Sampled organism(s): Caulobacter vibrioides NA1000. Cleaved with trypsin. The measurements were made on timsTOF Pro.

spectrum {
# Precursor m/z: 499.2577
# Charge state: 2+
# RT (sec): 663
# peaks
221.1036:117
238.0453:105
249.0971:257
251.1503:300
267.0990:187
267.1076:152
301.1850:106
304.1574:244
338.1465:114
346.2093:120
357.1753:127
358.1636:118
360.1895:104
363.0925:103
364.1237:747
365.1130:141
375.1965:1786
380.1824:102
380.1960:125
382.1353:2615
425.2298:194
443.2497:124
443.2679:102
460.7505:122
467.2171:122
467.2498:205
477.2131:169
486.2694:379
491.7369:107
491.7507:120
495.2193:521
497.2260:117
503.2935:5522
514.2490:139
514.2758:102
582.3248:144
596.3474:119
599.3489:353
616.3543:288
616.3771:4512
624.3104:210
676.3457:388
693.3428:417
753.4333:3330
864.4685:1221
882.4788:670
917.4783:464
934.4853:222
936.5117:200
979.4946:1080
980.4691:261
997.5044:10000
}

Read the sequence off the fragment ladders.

Since the precursor at m/z 499.2577 has charge 2+, its neutral mass is 996.501 Da.

For the y series, read from the C-terminus and start from water plus a proton (19.018):
y2 304.1574: +285.1396 = maybe E + R, or V + W; order not shown
y3 375.1965: +71.0391 = A
y4 503.2935: +128.0970 = K
y5 616.3771: +113.0836 = L/I
y6 753.4333: +137.0562 = H
y7 882.4788: +129.0455 = E
What remains between the final y ion and the whole peptide (MH+)? 115.03 = D

From a start of one proton (1.007), the b ions read from the N-terminal end:
b(n) 382.1353: +381.1280 = residues not identified by this step
b(n) 495.2193: +113.0840 = L/I

Reading, N- to C-terminus: DEHLKA<285.1396> (unresolved stretches are given as masses). Leu and Ile weigh the same, so both are written L.

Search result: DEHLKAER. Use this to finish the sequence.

Gap 285.1396 -> ER (285.144)
Peptide mass: 996.499 Da (calculated).

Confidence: confident
Ion assignments:
* 249.0971 = int. EH-H2O
* 251.1503 = int. HL
* 267.1076 = int. EH
* 304.1574 = y2
* 364.1237 = b3-H2O
* 375.1965 = y3
* 382.1353 = b3
* 477.2131 = b4-H2O
* 486.2694 = y4-NH3
* 495.2193 = b4
* 503.2935 = y4
* 599.3489 = y5-NH3
* 616.3771 = y5
* 676.3457 = b6-H2O
* 753.4333 = y6
* 864.4685 = y7-H2O
* 882.4788 = y7
* 997.5044 = precursor